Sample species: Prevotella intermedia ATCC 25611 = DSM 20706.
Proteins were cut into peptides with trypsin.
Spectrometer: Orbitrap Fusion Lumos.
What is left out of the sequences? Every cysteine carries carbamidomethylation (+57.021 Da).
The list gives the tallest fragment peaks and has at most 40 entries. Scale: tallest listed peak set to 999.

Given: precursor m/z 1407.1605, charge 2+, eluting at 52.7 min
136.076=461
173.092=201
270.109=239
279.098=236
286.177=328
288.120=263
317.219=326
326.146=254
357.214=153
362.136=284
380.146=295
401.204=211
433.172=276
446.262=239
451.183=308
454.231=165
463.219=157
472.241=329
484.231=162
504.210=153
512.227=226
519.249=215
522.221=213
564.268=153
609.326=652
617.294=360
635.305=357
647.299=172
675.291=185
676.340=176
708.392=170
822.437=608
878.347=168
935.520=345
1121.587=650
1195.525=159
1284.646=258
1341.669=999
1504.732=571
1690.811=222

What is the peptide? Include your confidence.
{"YDTALAYPNNWYGYGEINVYEGLK": "99%"}

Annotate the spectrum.
- Y immonium, 136.076
- int. TA, 173.092
- int. DTA-H2O, 270.109
- b2, 279.098
- int. TAL, 286.177
- int. DTA, 288.120
- y3, 317.219
- int. PNN, 326.146
- int. TALA, 357.214
- b3-H2O, 362.136
- b3, 380.146
- int. DTAL, 401.204
- b4-H2O, 433.172
- y4, 446.262
- b4, 451.183
- int. YGEI, 463.219
- int. PNNW, 512.227
- b5, 564.268
- y5, 609.326
- b6-H2O, 617.294
- b6, 635.305
- int. PNNWY, 675.291
- y6, 708.392
- y7, 822.437
- y8, 935.520
- y10, 1121.587
- y11, 1284.646
- y12, 1341.669
- y13, 1504.732
- y14, 1690.811

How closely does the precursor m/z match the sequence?
That is an error of +1.6 ppm, since the calculated m/z is 1407.1583.

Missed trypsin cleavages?
No.